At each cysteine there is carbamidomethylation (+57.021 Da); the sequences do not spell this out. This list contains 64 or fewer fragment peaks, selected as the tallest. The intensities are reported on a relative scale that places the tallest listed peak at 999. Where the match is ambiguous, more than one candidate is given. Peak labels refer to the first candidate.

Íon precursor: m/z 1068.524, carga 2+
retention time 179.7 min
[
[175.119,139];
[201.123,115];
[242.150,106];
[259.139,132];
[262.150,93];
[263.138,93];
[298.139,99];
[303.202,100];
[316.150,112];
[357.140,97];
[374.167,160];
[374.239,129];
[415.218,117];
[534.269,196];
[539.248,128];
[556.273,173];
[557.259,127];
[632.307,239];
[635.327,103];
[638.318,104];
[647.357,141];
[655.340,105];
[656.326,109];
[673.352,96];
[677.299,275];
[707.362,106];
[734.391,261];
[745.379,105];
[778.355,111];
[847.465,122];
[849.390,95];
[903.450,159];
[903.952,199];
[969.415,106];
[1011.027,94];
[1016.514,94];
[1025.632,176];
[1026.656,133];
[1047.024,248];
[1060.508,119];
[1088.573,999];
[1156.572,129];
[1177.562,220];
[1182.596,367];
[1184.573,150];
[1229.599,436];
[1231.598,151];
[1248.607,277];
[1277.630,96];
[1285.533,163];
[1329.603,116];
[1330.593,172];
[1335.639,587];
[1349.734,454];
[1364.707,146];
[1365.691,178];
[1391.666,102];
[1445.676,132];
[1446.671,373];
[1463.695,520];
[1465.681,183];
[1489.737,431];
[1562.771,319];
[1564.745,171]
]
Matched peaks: y3 (303.202) | y4 (374.239) | y5 (534.269) | y6 (647.357) | y7 (734.391) | y8 (847.465) | y11 (1088.573) | y12 (1248.607) | y13 (1335.639) | y14 (1463.695) | y15 (1562.771) | b2 (259.139) | b3 (374.167) | b6 (673.352) | y14-H2O (1445.676) | y14-NH3 (1446.671) | b3-NH3 (357.140) | b5-H2O (556.273) | b5-NH3 (557.259) | b6-H2O (655.340) | b6-NH3 (656.326) | internal SL (201.123) | internal DSL-H2O (298.139) | internal DSL (316.150) | internal DSLV (415.218)
Plausible peptides:
#1 [Carbamyl]-SKDSLVQSCPGSLSLCAGVK, probability 0.95
#2 SK[Carbamyl]DSLVQSCPGSLSLCAGVK, probability 0.05
These differ only in where the modification sits.
Modified residues: carbamylation on the N-terminus
Molecular formula: C87H150N26O32S2
Share of listed intensity explained: 46%
Protein match: Serine/arginine repetitive matrix protein 2 (SRRM2, Q9UQ35)
Position in protein: 1021-1040
Species: Homo sapiens
Observed mass: 2135.033 Da

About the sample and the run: Source species: Homo sapiens. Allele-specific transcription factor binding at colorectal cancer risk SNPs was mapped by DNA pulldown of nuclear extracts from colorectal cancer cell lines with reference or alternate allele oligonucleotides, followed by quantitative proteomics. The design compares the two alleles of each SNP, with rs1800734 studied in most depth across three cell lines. Protease used: trypsin. These are HCD spectra.